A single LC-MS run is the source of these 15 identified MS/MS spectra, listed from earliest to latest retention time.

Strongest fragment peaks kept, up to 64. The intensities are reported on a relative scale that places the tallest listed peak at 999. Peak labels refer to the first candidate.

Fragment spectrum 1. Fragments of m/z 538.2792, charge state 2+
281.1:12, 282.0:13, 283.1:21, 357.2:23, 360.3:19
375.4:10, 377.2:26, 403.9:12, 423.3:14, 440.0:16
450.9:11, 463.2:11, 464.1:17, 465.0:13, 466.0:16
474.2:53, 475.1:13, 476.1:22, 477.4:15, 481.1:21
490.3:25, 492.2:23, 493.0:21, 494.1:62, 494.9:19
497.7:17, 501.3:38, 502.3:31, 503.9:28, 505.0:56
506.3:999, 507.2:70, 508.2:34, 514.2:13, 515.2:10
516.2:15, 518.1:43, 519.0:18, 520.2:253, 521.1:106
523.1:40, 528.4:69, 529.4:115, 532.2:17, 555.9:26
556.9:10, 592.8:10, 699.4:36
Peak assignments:
ion	m/z
b1	377.2
parent-H2O++	529.4
Peptide call: (tmt)-M(ox)PQNQGR
Estimated probability: 90%
Chemical formula: C40[13C]4H75N14[15N]O14S; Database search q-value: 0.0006; From protein: Protein salvador homolog 1 (SAV1, Q9H4B6); Measured neutral mass: 1074.544 Da

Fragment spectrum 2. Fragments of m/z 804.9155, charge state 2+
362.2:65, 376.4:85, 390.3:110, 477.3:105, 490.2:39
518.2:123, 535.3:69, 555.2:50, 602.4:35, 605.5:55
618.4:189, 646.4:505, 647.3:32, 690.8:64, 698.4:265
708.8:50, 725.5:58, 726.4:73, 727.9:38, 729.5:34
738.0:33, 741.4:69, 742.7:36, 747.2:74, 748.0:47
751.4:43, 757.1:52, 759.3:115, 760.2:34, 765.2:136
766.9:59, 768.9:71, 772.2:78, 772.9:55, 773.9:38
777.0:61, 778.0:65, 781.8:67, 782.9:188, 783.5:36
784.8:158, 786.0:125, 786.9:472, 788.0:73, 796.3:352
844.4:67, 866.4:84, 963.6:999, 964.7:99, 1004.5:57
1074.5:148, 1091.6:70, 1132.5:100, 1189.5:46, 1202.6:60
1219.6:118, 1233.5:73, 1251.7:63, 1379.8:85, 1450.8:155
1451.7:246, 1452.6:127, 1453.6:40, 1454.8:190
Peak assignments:
ion	m/z
a1	362.2
y1	376.4
b1	390.3
y2	477.3
a2	490.2
b2	518.2
y3	605.5
a3	618.4
b3	646.4
b3 M+1	647.3
b4-NH3	726.4
parent-H2O++	796.3
b5	844.4
y5	866.4
y6	963.6
y6 M+1	964.7
b6	1004.5
y7-NH3	1074.5
y7	1091.6
b7	1132.5
y8-NH3	1202.6
y8	1219.6
b8	1233.5
Peptide call: (tmt)-C(cam)QQPTC(cam)QTK(tmt)
Estimated probability: 99%
Chemical formula: C60[13C]8H115N17[15N]2O21S2; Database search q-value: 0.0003; From protein: DNA annealing helicase and endonuclease ZRANB3 (ZRANB3, Q5FWF4); Measured neutral mass: 1607.816 Da

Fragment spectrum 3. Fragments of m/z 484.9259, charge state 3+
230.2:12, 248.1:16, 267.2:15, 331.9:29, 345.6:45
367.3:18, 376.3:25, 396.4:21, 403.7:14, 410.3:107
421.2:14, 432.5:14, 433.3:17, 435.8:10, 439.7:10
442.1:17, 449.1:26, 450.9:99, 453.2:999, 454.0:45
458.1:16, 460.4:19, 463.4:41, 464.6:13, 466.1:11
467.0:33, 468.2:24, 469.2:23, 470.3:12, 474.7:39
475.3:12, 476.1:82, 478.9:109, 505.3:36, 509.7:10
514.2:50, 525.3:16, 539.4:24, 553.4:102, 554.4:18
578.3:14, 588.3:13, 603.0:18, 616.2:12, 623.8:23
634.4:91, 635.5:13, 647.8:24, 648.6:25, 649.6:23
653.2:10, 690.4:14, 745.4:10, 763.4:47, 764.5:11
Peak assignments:
ion	m/z
y1	376.3
b4++	410.3
y5++	450.9
b5++	474.7
parent-H2O+++	478.9
y2	505.3
b6++	539.4
b2	553.4
b2 M+1	554.4
y3	634.4
y3 M+1	635.5
y4	763.4
y4 M+1	764.5
Peptide call: (tmt)-WHHEEEK(tmt)
Estimated probability: 99%
Chemical formula: C60[13C]8H99N15[15N]2O18; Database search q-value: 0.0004; From protein: G patch domain-containing protein 4 (GPATCH4, Q5T3I0); Measured neutral mass: 1451.756 Da

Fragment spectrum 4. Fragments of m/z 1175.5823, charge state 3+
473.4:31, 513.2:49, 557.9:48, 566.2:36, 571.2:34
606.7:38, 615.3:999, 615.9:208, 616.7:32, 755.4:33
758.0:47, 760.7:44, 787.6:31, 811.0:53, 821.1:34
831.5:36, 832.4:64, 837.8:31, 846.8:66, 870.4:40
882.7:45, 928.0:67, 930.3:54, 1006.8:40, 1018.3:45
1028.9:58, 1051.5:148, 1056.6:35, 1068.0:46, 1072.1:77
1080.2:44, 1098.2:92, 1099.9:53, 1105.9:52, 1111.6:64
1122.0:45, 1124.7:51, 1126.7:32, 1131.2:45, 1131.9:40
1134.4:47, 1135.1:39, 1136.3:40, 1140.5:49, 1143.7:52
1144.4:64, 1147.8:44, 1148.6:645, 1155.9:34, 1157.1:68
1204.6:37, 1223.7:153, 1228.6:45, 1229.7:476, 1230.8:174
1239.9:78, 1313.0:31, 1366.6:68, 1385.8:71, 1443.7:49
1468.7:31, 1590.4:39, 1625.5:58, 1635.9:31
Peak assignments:
ion	m/z
b5	571.2
b9++	615.3
y6	755.4
y7	870.4
y19++	1051.5
y20++	1099.9
y21++	1148.6
b9	1229.7
b9 M+1	1230.8
y11	1366.6
b24++	1385.8
Peptide call: (tmt)-GGAVGGEK(tmt)DPPPPGTQGVVYFADDDNTYSR
Estimated probability: 90%
Chemical formula: C149[13C]8H236N38[15N]2O52; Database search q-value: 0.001; From protein: Galactosylgalactosylxylosylprotein 3-beta-glucuronosyltransferase 3 (B3GAT3, O94766); Measured neutral mass: 3523.725 Da

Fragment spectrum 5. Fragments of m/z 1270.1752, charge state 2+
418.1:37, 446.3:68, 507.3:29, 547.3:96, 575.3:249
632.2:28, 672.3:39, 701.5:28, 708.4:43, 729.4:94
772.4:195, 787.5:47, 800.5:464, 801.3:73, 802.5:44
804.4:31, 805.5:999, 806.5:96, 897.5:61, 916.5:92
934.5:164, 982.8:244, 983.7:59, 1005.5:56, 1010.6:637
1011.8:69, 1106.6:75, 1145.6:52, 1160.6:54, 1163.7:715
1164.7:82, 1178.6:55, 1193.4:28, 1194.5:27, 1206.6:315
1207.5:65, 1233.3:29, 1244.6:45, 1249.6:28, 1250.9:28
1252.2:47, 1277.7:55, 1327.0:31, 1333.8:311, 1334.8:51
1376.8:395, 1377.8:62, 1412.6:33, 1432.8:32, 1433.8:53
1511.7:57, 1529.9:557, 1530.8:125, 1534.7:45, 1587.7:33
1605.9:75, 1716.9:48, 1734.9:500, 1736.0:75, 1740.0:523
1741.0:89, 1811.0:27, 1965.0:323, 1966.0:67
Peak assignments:
ion	m/z
a2	418.1
b2	446.3
y2	507.3
a3	547.3
b3	575.3
b4	672.3
a5	701.5
y5	708.4
b5	729.4
a6	772.4
y6-H2O	787.5
b6	800.5
b6 M+1	801.3
y6	805.5
y6 M+1	806.5
b7	897.5
y7-H2O	916.5
y7	934.5
y19++	982.8
y8	1005.5
b8	1010.6
y9	1106.6
y10-H2O	1145.6
y10	1163.7
y10 M+1	1164.7
a10	1178.6
b10	1206.6
b10 M+1	1207.5
y11-H2O	1244.6
b11	1277.7
y12	1333.8
y12 M+1	1334.8
b12	1376.8
b12 M+1	1377.8
y13	1432.8
b13	1433.8
y14-H2O	1511.7
y14	1529.9
y14 M+1	1530.8
b14	1534.7
b15	1605.9
b16-H2O	1716.9
b16	1734.9
b16 M+1	1736.0
y16	1740.0
y16 M+1	1741.0
y17	1811.0
y19	1965.0
y19 M+1	1966.0
Peptide call: (tmt)-SEEPGAPLPVAVGTAEPGGSMK(tmt)
Estimated probability: 99%
Chemical formula: C105[13C]8H185N25[15N]2O36S; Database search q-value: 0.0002; From protein: Smoothelin (SMTN, P53814); Measured neutral mass: 2538.336 Da

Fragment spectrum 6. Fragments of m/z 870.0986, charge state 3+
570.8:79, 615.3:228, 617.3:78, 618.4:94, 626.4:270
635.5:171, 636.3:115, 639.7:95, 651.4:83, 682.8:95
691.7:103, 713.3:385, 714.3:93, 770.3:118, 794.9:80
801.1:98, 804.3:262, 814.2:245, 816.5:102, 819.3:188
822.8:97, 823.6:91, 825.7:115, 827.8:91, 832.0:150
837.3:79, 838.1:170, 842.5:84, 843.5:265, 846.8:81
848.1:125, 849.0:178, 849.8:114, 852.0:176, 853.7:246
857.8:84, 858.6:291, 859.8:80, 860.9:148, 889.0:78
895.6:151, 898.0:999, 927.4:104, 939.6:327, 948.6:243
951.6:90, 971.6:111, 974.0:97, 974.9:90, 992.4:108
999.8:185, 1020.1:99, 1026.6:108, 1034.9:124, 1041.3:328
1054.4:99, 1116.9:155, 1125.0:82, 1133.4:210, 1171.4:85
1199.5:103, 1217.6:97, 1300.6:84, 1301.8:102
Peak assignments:
ion	m/z
b3	615.3
y12-H2O++	617.3
y6 or y12++	626.4
y7	713.3
y7 M+1	714.3
y8	814.2
b14-H2O++	889.0
b14++	898.0
y9 or b6	927.4
b15-H2O++	939.6
b15++	948.6
y10	1041.3
b19++	1133.4
b21++	1217.6
b9	1300.6
Peptide call: (tmt)-AQWPQSEDEGPLNLTSGPEPAR
Estimated probability: 90%
Chemical formula: C110[13C]4H175N30[15N]O39; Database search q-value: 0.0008; From protein: Protein Wiz (WIZ, O95785); Measured neutral mass: 2607.274 Da

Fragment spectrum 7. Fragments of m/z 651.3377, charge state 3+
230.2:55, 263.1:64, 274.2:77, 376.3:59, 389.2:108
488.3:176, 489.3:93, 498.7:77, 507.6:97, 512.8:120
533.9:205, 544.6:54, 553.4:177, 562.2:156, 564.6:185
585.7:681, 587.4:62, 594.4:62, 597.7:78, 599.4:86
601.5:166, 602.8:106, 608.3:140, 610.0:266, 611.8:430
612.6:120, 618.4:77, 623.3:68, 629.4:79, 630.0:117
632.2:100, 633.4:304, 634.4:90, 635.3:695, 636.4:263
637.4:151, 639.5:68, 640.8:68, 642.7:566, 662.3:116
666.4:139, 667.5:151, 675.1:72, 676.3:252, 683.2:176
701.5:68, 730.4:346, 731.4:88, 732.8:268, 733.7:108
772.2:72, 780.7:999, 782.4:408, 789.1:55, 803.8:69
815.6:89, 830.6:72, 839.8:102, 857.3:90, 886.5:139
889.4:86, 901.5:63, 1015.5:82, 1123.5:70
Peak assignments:
ion	m/z
y2	274.2
y3	389.2
y4	488.3
b7++	533.9
b8-H2O++	553.4
b8++	562.2
y5	601.5
b9-H2O++	602.8
b9++	611.8
b4	662.3
b10-H2O++	667.5
b10++	676.3
y12-H2O++	701.5
y6	730.4
y6 M+1	731.4
b11++	732.8
b12++	782.4
y8	886.5
b14++	889.4
y9	1015.5
b8	1123.5
Peptide call: (tmt)-GM(ox)VEFQEGVELVDVR
Estimated probability: 90%
Chemical formula: C82[13C]4H139N20[15N]O28S; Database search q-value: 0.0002; From protein: Integrin beta-4 (ITGB4, P16144); Measured neutral mass: 1950.991 Da

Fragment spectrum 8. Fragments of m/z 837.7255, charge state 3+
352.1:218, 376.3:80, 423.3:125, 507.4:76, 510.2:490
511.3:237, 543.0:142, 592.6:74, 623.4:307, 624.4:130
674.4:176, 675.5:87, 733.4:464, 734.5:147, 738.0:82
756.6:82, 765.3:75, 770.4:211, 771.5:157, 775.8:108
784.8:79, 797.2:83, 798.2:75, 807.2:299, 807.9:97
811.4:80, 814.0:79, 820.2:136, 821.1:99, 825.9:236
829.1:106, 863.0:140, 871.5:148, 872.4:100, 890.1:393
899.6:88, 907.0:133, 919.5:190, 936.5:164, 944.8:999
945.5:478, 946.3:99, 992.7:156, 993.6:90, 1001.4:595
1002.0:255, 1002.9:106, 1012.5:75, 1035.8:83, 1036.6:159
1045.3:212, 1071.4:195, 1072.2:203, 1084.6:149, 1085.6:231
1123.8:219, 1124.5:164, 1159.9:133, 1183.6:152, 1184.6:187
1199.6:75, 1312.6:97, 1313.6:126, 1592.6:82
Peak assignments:
ion	m/z
y1	376.3
y2	507.4
b4	674.4
b4 M+1	675.5
y4	733.4
y4 M+1	734.5
b12++	797.2
y11++	814.0
b13++	890.1
y5 or y13++	919.5
b12	1592.6
Peptide call: (tmt)-SDELPNQMSMDDWPEMK(tmt)
Estimated probability: 90%
Chemical formula: C101[13C]8H169N23[15N]2O36S3; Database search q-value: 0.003; From protein: Alpha-methylacyl-CoA racemase (AMACR, Q9UHK6); Measured neutral mass: 2510.155 Da

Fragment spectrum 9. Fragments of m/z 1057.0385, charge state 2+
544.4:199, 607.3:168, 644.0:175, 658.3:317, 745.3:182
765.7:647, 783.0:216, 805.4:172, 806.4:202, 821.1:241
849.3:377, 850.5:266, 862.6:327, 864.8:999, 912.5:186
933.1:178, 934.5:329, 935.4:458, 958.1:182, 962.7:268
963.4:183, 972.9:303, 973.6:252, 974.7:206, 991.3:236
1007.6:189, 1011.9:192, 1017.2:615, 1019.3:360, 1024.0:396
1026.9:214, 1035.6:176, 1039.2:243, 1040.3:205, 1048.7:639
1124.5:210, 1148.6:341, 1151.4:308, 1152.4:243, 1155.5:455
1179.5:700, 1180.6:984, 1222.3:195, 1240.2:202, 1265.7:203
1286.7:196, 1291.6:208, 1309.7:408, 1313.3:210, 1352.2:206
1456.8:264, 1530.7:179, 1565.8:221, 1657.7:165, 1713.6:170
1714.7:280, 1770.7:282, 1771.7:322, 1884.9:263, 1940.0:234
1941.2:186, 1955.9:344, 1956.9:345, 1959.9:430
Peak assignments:
ion	m/z
b4	544.4
b5	658.3
y6-NH3	745.3
b6	805.4
y7	849.3
y7 M+1	850.5
b7	934.5
y8	962.7
b8	991.3
b9	1151.4
b9 M+1	1152.4
y10	1179.5
y11-NH3	1291.6
y15	1713.6
y16	1770.7
y16 M+1	1771.7
Peptide call: (tmt)-LGGSNFEGC(cam)ISNVFVQR
Estimated probability: 99%
Chemical formula: C89[13C]4H146N25[15N]O28S; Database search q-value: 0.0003; From protein: Laminin subunit alpha-3 (LAMA3, Q16787); Measured neutral mass: 2112.062 Da

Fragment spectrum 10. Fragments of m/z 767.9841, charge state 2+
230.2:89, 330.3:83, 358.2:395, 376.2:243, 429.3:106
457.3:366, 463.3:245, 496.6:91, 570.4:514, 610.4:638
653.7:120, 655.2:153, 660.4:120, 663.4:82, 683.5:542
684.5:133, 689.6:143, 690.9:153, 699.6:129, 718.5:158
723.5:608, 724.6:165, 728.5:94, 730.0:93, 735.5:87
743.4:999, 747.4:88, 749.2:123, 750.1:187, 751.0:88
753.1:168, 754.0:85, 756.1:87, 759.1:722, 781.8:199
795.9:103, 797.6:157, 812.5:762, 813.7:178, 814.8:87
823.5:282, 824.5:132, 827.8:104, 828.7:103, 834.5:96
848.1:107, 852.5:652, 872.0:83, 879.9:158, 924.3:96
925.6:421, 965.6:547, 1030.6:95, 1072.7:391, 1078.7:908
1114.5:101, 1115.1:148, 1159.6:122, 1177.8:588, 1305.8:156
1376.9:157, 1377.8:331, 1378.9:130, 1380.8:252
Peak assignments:
ion	m/z
a1	330.3
b1	358.2
y1	376.2
a2	429.3
b2	457.3
y2	463.3
b3	570.4
y3	610.4
b4	683.5
b4 M+1	684.5
y4	723.5
y4 M+1	724.6
parent-H2O++	759.1
b5	812.5
b5 M+1	813.7
y5-H2O	834.5
y5	852.5
b6	925.6
y6	965.6
b7	1072.7
y7	1078.7
b8	1159.6
y8	1177.8
Peptide call: (tmt)-QVLLEIFSK(tmt)
Estimated probability: 99%
Chemical formula: C67[13C]8H125N13[15N]2O18; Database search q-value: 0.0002; From protein: DNA-directed RNA polymerase III subunit RPC5 (POLR3E, Q9NVU0); Measured neutral mass: 1533.954 Da

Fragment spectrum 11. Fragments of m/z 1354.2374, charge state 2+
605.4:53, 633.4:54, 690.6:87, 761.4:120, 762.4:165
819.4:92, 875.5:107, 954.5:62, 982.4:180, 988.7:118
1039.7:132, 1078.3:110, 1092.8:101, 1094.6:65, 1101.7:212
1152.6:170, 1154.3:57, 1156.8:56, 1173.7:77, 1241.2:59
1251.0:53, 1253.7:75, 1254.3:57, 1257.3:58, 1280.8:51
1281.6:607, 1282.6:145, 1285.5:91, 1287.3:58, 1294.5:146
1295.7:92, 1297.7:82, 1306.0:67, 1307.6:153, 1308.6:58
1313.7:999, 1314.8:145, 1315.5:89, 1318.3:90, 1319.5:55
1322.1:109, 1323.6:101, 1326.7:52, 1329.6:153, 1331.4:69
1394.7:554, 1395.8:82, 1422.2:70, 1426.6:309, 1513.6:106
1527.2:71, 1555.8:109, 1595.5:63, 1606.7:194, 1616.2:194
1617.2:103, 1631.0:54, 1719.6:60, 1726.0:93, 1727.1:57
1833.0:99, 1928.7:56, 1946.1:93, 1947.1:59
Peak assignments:
ion	m/z
a3	605.4
b3	633.4
y4	690.6
y5	761.4
b4	762.4
b5	819.4
y6	875.5
a6	954.5
b6	982.4
y7	988.7
b7	1039.7
y8	1101.7
b8	1152.6
a9	1253.7
b9	1281.6
b9 M+1	1282.6
y10	1313.7
y10 M+1	1314.8
b10	1394.7
b10 M+1	1395.8
y11	1426.6
y12	1555.8
b12	1606.7
y14	1726.0
y14 M+1	1727.1
b14	1833.0
y16	1946.1
Peptide call: (tmt)-QQFEGYGLEIPDILNASNLK(tmt)
Estimated probability: 99%
Chemical formula: C117[13C]8H197N27[15N]2O37; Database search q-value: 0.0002; From protein: Translation machinery-associated protein 16 (TMA16, Q96EY4); Measured neutral mass: 2706.460 Da

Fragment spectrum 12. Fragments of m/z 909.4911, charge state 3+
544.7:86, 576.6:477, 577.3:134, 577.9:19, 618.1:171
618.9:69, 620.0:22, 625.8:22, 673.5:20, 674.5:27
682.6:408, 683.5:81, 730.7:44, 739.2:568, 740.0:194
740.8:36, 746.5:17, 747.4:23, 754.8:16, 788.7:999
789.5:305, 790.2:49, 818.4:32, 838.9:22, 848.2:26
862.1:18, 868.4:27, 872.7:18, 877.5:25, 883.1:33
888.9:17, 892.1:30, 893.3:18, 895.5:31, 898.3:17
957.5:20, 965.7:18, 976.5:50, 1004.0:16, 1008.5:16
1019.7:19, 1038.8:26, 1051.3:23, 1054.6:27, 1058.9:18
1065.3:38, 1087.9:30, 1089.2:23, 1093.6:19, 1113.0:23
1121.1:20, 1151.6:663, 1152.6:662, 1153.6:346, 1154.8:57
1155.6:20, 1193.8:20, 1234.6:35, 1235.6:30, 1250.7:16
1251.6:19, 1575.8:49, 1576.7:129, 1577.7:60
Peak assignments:
ion	m/z
y8++	576.6
b8++	618.1
y9++	625.8
y10++ or b9++	682.6
b10++	739.2
b4	747.4
b11++	788.7
y8	1151.6
b8	1234.6
b8 M+1	1235.6
y9	1250.7
b11	1575.8
Peptide call: (tmt)-ELFQEMNIELVPPYM(ox)IASK(tmt)
Estimated probability: 99%
Chemical formula: C119[13C]8H202N24[15N]2O35S2; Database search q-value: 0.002; From protein: Actin-like protein 6A (ACTL6A, O96019); Measured neutral mass: 2725.451 Da

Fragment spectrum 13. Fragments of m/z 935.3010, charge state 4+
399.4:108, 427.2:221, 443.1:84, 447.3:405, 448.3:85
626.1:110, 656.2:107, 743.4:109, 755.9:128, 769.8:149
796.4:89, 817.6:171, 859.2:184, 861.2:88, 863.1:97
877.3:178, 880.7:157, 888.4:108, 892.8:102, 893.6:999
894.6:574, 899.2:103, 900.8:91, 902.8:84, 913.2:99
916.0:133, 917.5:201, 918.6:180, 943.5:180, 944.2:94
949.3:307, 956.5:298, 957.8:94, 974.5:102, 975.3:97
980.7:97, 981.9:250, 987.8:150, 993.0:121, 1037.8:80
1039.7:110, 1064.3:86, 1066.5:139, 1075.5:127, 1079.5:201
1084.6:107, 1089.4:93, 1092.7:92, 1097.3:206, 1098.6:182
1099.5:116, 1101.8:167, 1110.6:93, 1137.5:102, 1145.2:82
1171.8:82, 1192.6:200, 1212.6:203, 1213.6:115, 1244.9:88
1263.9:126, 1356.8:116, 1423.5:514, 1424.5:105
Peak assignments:
ion	m/z
b2-H2O	427.2
y6++	447.3
y7++	626.1
b5	743.4
y5 or b6-H2O	796.4
b15-H2O++	817.6
y6	893.6
y6 M+1	894.6
b8	956.5
b10	1098.6
b10 M+1	1099.5
b11	1212.6
b11 M+1	1213.6
b23++	1244.9
y19++	1263.9
y21++	1356.8
b24++	1423.5
Peptide call: (tmt)-QSNALAAAAANPQTLTSFITSLSK(tmt)PPPLIK(tmt)
Estimated probability: 90%
Chemical formula: C161[13C]12H288N39[15N]3O48; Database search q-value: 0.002; From protein: Probable JmjC domain-containing histone demethylation protein 2C (JMJD1C, Q15652); Measured neutral mass: 3737.175 Da

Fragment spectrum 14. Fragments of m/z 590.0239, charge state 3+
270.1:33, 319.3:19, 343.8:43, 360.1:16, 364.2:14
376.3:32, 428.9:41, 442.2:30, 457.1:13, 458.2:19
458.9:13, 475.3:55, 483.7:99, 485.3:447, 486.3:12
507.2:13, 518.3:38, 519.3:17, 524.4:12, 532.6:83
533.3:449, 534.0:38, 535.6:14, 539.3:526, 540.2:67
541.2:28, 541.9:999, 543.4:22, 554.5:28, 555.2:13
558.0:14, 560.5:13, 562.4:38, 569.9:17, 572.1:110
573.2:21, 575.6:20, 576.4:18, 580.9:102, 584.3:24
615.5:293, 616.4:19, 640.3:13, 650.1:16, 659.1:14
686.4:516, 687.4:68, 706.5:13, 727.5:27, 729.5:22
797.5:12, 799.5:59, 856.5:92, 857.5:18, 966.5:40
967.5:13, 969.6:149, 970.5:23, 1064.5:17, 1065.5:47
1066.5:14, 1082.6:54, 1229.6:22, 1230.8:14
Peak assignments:
ion	m/z
y5++	270.1
y6++	343.8
y4	442.2
b7++	485.3
b8-H2O++	532.6
y5	539.3
y5 M+1	540.2
b8++	541.9
b9++	615.5
y6	686.4
y6 M+1	687.4
b5	727.5
y7	799.5
b6	856.5
b6 M+1	857.5
b7	969.6
b7 M+1	970.5
b8	1082.6
b9	1229.6
b9 M+1	1230.8
Peptide call: (tmt)-LGEVVELLFPPVAR
Estimated probability: 90%
Chemical formula: C81[13C]4H139N18[15N]O21; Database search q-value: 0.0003; From protein: Phosphatidate phosphatase LPIN3 (LPIN3, Q9BQK8); Measured neutral mass: 1767.050 Da

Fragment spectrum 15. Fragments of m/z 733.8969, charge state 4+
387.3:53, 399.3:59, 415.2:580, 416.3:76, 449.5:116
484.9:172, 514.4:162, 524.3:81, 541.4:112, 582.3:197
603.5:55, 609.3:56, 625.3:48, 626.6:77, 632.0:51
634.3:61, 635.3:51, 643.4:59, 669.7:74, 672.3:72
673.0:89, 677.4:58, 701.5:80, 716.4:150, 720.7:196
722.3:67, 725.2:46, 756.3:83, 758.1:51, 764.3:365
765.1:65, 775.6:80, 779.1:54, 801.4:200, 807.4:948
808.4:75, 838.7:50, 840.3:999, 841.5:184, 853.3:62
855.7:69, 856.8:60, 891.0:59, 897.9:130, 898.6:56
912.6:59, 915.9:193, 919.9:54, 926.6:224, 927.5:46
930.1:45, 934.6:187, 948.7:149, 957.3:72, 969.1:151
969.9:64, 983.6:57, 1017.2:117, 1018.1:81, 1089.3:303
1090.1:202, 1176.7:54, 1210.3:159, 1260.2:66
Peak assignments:
ion	m/z
y4	415.2
y4 M+1	416.3
b7++	449.5
b8++	484.9
y5	514.4
b9++	541.4
b4	582.3
y6-H2O	625.3
y6	643.4
y7	756.3
b15++	897.9
y17++	926.6
b16++	948.7
b17++	1017.2
b19++	1089.3
b21++	1210.3
Peptide call: (tmt)-GPVVPAFALWDGELLTHSGLEVPEGL
Estimated probability: 90%
Chemical formula: C134[13C]4H211N30[15N]O39; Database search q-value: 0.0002; From protein: SPRY domain-containing protein 4 (SPRYD4, Q8WW59); Measured neutral mass: 2931.558 Da

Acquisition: The biological material was derived from Homo sapiens. Enzyme used for proteolysis: trypsin. Acquisition: CID on Orbitrap Fusion Lumos. Fragment masses are of low resolution, good to about 0.5 m/z.